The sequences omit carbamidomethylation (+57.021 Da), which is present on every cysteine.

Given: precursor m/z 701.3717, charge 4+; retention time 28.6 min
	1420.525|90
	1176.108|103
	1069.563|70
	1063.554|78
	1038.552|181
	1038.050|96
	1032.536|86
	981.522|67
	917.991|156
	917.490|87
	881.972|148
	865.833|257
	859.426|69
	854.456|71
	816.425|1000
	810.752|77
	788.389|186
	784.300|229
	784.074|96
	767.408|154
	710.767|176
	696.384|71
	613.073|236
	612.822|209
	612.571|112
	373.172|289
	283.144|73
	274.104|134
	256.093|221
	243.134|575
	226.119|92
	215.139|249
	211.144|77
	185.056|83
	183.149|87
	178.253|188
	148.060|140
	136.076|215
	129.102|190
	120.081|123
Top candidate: LEIPPQYQAGGSGIHRPVAKKAMPGAE
Chance of being right: 0.90
Alternatives: none found
Formula: C124H200N36O36S
Theoretical neutral mass: 2801.4647 Da
Precursor mass error: -2.5 ppm
Matched intensity: 57%
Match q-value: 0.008
Species: Homo sapiens
Observed mass: 2801.458 Da
Stretches of unproven order: L1-E2, P5-Y7, G10-I14, H15-M23, P24-A26
Peak annotations: 136.076 = imm(Y), 148.060 = y(1), 183.149 = int IP-28, 211.144 = int IP, 215.139 = a(2), 226.119 = int PQ, 243.134 = b(2), 373.172 = y(4), 612.571 = y(24)^4+, 612.822 = y(24)^4+ 13C, 613.073 = y(24)^4+ 13C2, 696.384 = y(13)^2+, 784.074 = y(23)^3+, 816.425 = y(24)^3+, 881.972 = y(18)^2+, 917.490 = y(19)^2+, 917.991 = y(19)^2+ 13C, 981.522 = y(20)^2+

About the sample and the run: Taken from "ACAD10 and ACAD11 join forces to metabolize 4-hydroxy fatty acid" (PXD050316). The sample analysed here came from Homo sapiens. The sample: material: cell lysate affinity pull-down; extract: anti-HA pull-down. The enzyme used for digestion was Glu-C. Fragmentation by HCD; spectra measured on Orbitrap Fusion Lumos.